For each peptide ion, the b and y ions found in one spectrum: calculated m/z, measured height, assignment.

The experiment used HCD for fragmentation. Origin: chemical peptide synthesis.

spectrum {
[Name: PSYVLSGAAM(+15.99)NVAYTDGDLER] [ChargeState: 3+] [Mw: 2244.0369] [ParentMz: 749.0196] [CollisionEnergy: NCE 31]
175.119 ... 100% "y1"
1039.469 ... 94% "y9"
589.294 ... 76% "y5"
447.224 ... 65% "b4"
704.321 ... 63% "y6"
417.246 ... 61% "y3"
348.155 ... 52% "b3"
968.432 ... 52% "y8"
805.369 ... 50% "y7"
1107.514 ... 37% "b11"
846.436 ... 34% "b9"
775.398 ... 30% "b8"
185.092 ... 29% "b2"
647.340 ... 29% "b6"
560.308 ... 27% "b5"
1206.582 ... 14% "b12"
626.794 ... 9% "y11++"
993.471 ... 7% "b10"
304.162 ... 5% "y2"
843.375 ... 5% "y16++"
1252.580 ... 3% "y11"
1277.620 ... 2% "b13"
1138.537 ... 1% "y10"
}

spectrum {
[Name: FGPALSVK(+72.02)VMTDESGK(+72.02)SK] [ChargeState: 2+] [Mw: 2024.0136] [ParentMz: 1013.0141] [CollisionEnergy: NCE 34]
1054.472 ... 100% "y9"
373.187 ... 90% "b4"
1153.541 ... 76% "y10"
578.314 ... 75% "y5"
707.357 ... 73% "y6"
923.432 ... 70% "y8"
302.150 ... 66% "b3"
1353.657 ... 64% "y11"
1539.757 ... 63% "y13"
147.113 ... 55% "y1"
491.282 ... 55% "y4"
822.384 ... 43% "y7"
234.145 ... 34% "y2"
486.271 ... 29% "b5"
434.261 ... 21% "y3"
1452.725 ... 20% "y12"
205.097 ... 15% "b2"
573.303 ... 15% "b6"
}

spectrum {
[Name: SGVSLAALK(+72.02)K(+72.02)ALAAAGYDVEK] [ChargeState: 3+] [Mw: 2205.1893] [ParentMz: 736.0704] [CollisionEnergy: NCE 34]
923.447 ... 100% "y9"
852.410 ... 92% "y8"
710.336 ... 81% "y6"
781.373 ... 75% "y7"
1036.531 ... 48% "y10"
1107.568 ... 44% "y11"
899.520 ... 24% "b9"
375.224 ... 24% "y3"
1170.673 ... 23% "b11"
490.251 ... 23% "y4"
244.129 ... 22% "b3"
276.155 ... 22% "y2"
586.320 ... 20% "b7"
1307.684 ... 19% "y12"
550.322 ... 18% "b10++"
331.161 ... 17% "b4"
653.314 ... 16% "y5"
515.282 ... 15% "b6"
699.404 ... 14% "b8"
444.245 ... 13% "b5"
147.113 ... 13% "y1"
1099.636 ... 12% "b10"
327.161 ... 10% "y5++"
585.840 ... 9% "b11++"
145.061 ... 6% "b2"
754.404 ... 4% "y13++"
1507.800 ... 4% "y13"
642.382 ... 3% "b12++"
}

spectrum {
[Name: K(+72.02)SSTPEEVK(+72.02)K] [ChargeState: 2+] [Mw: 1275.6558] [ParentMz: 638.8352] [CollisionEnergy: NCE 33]
801.435 ... 100% "y6"
989.515 ... 57% "y8"
347.229 ... 44% "y2"
288.155 ... 44% "b2"
1076.547 ... 43% "y9"
902.483 ... 20% "y7"
375.187 ... 20% "b3"
446.297 ... 17% "y3"
575.340 ... 12% "y4"
147.113 ... 8% "y1"
401.221 ... 7% "y6++"
704.383 ... 5% "y5"
476.235 ... 5% "b4"
930.441 ... 3% "b8"
831.373 ... 1% "b7"
702.330 ... 1% "b6"
451.745 ... 1% "y7++"
573.288 ... 1% "b5"
1130.558 ... 1% "b9"
416.190 ... 1% "b7++"
}

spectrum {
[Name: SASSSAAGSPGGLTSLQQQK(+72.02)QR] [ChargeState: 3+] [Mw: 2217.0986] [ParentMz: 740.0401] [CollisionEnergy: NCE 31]
887.469 ... 100% "y6"
175.119 ... 50% "y1"
756.910 ... 28% "y13++"
759.411 ... 21% "y5"
303.178 ... 18% "y2"
631.352 ... 17% "y4"
159.076 ... 17% "b2"
503.294 ... 15% "y3"
1000.553 ... 11% "y7"
1131.528 ... 10% "b14"
864.455 ... 7% "y16++"
1087.585 ... 7% "y8"
1188.633 ... 7% "y9"
917.396 ... 7% "b12"
800.426 ... 6% "y14++"
246.108 ... 3% "b3"
1030.522 ... 3% "y20++"
420.173 ... 3% "b5"
706.300 ... 3% "b9"
562.247 ... 3% "b7"
444.238 ... 3% "y6++"
943.490 ... 2% "y18++"
899.974 ... 2% "y17++"
1512.813 ... 2% "y13"
828.937 ... 2% "y15++"
860.374 ... 2% "b11"
619.268 ... 1% "b8"
1331.644 ... 1% "b16"
958.471 ... 1% "b20++"
1301.717 ... 1% "y10"
}

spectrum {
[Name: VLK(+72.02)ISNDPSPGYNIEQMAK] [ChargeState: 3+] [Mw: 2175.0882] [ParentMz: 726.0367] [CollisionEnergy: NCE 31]
575.782 ... 100% "y10++"
413.276 ... 77% "b3"
1150.556 ... 55% "y10"
606.292 ... 30% "y5"
147.113 ... 25% "y1"
833.419 ... 25% "y7"
842.462 ... 25% "b7"
1053.503 ... 25% "y9"
218.150 ... 23% "y2"
526.360 ... 23% "b4"
996.482 ... 18% "y8"
719.376 ... 16% "y6"
213.160 ... 15% "b2"
477.249 ... 12% "y4"
349.190 ... 11% "y3"
470.261 ... 8% "b8++"
619.298 ... 7% "y11++"
613.392 ... 6% "b5"
1026.547 ... 5% "b9"
729.367 ... 5% "b13++"
421.735 ... 4% "b7++"
1237.588 ... 4% "y11"
727.435 ... 4% "b6"
1334.641 ... 3% "y12"
1180.621 ... 2% "b11"
667.824 ... 2% "y12++"
360.191 ... 2% "y6++"
882.417 ... 1% "y16++"
782.359 ... 1% "y14++"
785.909 ... 1% "b14++"
513.777 ... 1% "b9++"
1015.499 ... 1% "b18++"
825.875 ... 1% "y15++"
939.515 ... 1% "b8"
498.745 ... 1% "y8++"
364.221 ... 1% "b6++"
1123.599 ... 1% "b10"
982.475 ... 1% "y17++"
}

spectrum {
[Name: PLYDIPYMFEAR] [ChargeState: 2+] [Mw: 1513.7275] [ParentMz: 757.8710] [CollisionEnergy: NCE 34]
913.424 ... 100% "y7"
489.234 ... 47% "b4"
1304.598 ... 34% "y10"
211.144 ... 33% "b2"
1026.508 ... 32% "y8"
1141.535 ... 21% "y9"
175.119 ... 12% "y1"
246.156 ... 10% "y2"
1417.682 ... 9% "y11"
374.207 ... 9% "b3"
816.371 ... 7% "y6"
653.308 ... 5% "y5"
522.267 ... 3% "y4"
602.318 ... 3% "b5"
375.199 ... 1% "y3"
}

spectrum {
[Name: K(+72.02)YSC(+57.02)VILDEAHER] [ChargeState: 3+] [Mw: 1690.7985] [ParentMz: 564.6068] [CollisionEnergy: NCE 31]
175.119 ... 100% "y1"
869.411 ... 43% "y7"
756.327 ... 27% "y6"
982.495 ... 24% "y8"
641.300 ... 21% "y5"
451.219 ... 16% "b3"
364.187 ... 13% "b2"
1081.564 ... 12% "y9"
435.209 ... 12% "y7++"
441.220 ... 10% "y3"
512.258 ... 10% "y4"
491.751 ... 3% "y8++"
468.747 ... 2% "b7++"
378.667 ... 2% "y6++"
}

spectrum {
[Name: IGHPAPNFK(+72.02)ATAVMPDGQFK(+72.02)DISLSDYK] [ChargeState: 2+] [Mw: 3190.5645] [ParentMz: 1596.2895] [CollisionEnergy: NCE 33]
476.262 ... 100% "b5"
308.172 ... 98% "b3"
310.176 ... 97% "y2"
712.351 ... 75% "y6"
512.235 ... 66% "y4"
825.435 ... 54% "y7"
1376.732 ... 47% "b13"
147.113 ... 39% "y1"
1507.773 ... 39% "b14"
1105.579 ... 36% "b10"
625.319 ... 33% "y5"
1684.807 ... 32% "y14"
834.426 ... 28% "b8"
425.203 ... 27% "y3"
}

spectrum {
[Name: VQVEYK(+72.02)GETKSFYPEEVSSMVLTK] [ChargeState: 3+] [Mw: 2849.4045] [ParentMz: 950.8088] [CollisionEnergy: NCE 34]
228.134 ... 100% "b2"
1219.624 ... 92% "y11"
610.316 ... 31% "y11++"
327.203 ... 29% "b3"
248.160 ... 25% "y2"
765.417 ... 25% "y7"
993.529 ... 23% "y9"
147.113 ... 20% "y1"
361.245 ... 20% "y3"
1122.571 ... 17% "y10"
864.486 ... 16% "y8"
460.313 ... 12% "y4"
678.385 ... 11% "y6"
456.245 ... 10% "b4"
1382.687 ... 8% "y12"
619.309 ... 7% "b5"
}